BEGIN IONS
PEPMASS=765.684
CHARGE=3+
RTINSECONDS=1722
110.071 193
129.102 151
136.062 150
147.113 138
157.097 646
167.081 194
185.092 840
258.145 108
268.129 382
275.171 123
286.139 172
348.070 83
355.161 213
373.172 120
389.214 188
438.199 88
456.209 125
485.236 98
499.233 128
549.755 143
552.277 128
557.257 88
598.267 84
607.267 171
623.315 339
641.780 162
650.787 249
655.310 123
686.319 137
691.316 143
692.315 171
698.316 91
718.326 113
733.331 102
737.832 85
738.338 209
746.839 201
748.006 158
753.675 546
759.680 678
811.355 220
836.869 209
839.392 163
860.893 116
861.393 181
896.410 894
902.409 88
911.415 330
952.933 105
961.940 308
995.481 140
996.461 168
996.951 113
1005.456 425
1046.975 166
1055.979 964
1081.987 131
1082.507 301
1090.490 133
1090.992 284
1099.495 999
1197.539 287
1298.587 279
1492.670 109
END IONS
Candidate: PSTSTTVEGHTDSVGTDAYNQK (0.99)
Chemical formula: C94H147N27O40; Protein: Outer membrane porin F (oprF, P13794); Position in protein: 270-291; Measured neutral mass: 2294.030 Da; Cleavage: one end was not made by the enzyme
Peak annotations: 110.071 [Imm-H], 129.102 [y1-H2O], 147.113 [y1], 157.097 [a2], 167.081 [b2-H2O], 185.092 [b2], 258.145 [a3], 268.129 [b3-H2O], 275.171 [y2], 286.139 [b3], 355.161 [b4-H2O], 373.172 [b4], 389.214 [y3], 456.209 [b5-H2O], 499.233 [b10++], 549.755 [b11++], 552.277 [y4], 557.257 [b6-H2O], 598.267 [b12-H2O++], 607.267 [b12++], 623.315 [y5], 641.780 [b13-H2O++], 650.787 [b13++], 691.316 [b14-H2O++], 718.326 [y13++], 733.331 [y21+++], 737.832 [y14-H2O++], 738.338 [y6], 746.839 [y14++], 759.680 [parent-H2O+++], 811.355 [y15++], 836.869 [b17++], 839.392 [y7], 860.893 [y16++], 861.393 [y16++ isotope], 896.410 [y8], 902.409 [y17-H2O++], 911.415 [y17++], 952.933 [y18-H2O++], 961.940 [y18++], 995.481 [y9], 996.951 [y19-NH3++], 1005.456 [y19++], 1046.975 [y20-H2O++], 1055.979 [y20++], 1082.507 [y10], 1090.490 [y21-H2O++], 1090.992 [y21-NH3++], 1099.495 [y21++], 1197.539 [y11], 1298.587 [y12], 1492.670 [y14]

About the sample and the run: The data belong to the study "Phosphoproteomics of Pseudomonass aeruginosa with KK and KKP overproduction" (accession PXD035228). Source organism: Pseudomonas aeruginosa PAO1. Recorded for this sample: strain: PAO1; genotype: overexpression of pfkA-pfkB-pfpC (KKP) from pHERD20T; treatment: L-arabinose induction; medium: LB with ampicillin. Protease used: trypsin. MS2 spectra: HCD, acquired on Q Exactive HF.